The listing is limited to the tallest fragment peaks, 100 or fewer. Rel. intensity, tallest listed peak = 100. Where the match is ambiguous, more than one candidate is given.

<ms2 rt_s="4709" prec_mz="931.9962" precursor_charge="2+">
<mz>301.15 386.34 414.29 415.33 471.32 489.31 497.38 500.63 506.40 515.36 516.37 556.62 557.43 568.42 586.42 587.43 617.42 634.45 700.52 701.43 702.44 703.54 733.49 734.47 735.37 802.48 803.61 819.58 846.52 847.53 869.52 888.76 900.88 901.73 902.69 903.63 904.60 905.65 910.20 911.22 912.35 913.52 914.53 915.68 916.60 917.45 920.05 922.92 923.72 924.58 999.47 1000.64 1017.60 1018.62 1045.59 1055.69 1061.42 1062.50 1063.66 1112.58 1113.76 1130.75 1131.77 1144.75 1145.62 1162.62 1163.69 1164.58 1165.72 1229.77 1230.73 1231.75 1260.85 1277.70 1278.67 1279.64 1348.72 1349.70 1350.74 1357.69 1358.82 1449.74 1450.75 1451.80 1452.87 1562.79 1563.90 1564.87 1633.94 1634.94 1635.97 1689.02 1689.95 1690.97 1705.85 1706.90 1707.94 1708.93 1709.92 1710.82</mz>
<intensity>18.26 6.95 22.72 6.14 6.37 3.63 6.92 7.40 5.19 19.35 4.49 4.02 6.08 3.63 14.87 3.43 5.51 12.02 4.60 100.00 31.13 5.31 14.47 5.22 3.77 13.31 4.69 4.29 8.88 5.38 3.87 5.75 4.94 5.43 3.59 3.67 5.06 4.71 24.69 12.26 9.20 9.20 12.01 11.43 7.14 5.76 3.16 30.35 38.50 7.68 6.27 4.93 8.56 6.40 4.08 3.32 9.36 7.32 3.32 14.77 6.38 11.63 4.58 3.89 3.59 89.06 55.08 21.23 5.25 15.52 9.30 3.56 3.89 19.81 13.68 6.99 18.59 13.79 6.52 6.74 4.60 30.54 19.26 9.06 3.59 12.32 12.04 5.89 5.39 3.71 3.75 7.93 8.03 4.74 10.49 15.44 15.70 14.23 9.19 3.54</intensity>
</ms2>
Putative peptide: [TMT6plex]-ALTADTQSIVQMAER
Probability correct: 0.99
Mods: a TMT 6/10/11-plex tag on the N-terminus
Theoretical neutral mass: 1861.9771 Da
Precursor mass error: +0.4 ppm
Share of listed intensity explained: 64%
Bonds covered: 11 of 14
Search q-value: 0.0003
Taxon: Synechococcus elongatus
Residues the ladder does not order: Q7-S8, M12-E14
Marked peaks:
b(5)	701.43
y(10)	1162.62
y(10) M+1	1163.69
b(5) M+1	702.44
y(13)	1449.74
prec-H2O^2	922.92
b(2)	414.29
y(11)	1277.70
b(3)	515.36
y(13) M+1	1450.75
y(12)	1348.72
b(1)	301.15
b(10)	1229.77
b(4)	586.42
b(9)-H2O	1112.58
y(6)	733.49
y(12) M+1	1349.70
y(11) M+1	1278.67
b(6)	802.48
y(14)	1562.79
y(14) M+1	1563.90
y(5)	634.45
b(9)	1130.75
b(10) M+1	1230.73
b(7)-NH3	913.52
y(7)	846.52
b(8)	1017.60
b(14) M+1	1689.95
b(14)	1689.02
a(2)	386.34
b(3)-H2O	497.38
b(11)	1357.69
b(8) M+1	1018.62
b(8)-H2O	999.47
b(2) M+1	415.33
y(7) M+1	847.53
y(6) M+1	734.47
y(4)	506.40
b(6) M+1	803.61
b(11) M+1	1358.82
b(9) M+1	1131.77
b(3) M+1	516.37
y(4)-NH3	489.31
b(4)-H2O	568.42
b(4) M+1	587.43

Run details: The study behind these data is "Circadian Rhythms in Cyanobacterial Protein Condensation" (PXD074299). The sample is from Synechococcus elongatus PCC 7942 = FACHB-805. Sample details: strain: PCC 7942; time: dawn; extract: insoluble pellet fraction. The proteins were cleaved with trypsin. The instrument in this experiment was Orbitrap Fusion Lumos; ions were fragmented by CID. The fragment scans are low resolution (about ±0.5 m/z).